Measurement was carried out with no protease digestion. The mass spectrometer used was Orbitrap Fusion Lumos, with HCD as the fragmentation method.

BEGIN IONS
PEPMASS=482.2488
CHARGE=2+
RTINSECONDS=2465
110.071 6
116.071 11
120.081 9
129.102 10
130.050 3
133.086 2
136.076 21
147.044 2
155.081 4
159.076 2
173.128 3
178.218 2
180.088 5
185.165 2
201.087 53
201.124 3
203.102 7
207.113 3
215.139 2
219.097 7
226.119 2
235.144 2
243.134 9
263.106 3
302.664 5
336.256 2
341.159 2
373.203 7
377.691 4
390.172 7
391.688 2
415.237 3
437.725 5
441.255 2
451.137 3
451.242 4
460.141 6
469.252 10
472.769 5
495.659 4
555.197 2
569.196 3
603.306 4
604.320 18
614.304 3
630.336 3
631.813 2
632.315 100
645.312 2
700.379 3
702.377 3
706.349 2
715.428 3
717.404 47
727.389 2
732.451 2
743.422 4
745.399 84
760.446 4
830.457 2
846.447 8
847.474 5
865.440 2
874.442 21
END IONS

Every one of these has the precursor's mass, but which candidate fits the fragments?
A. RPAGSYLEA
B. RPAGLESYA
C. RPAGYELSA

A. b and y ions matched to peaks: 7 for A, 2 for B and 2 for C.

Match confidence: very strong, 99%
Peaks accounted for: b6 at 632.315, b7 at 745.399, y2-H2O at 201.087, a7 at 717.404, b8 at 874.442, Y immonium at 136.076, a6 at 604.320, b5 at 469.252, LE internal at 243.134, a8 at 846.447, y2 at 219.097, b7^2 at 373.203, b8^2 at 437.725, b5-H2O at 451.242, b6-H2O at 614.304, LE-CO internal at 215.139, PAG internal at 226.119, a5 at 441.255, b7-H2O at 727.389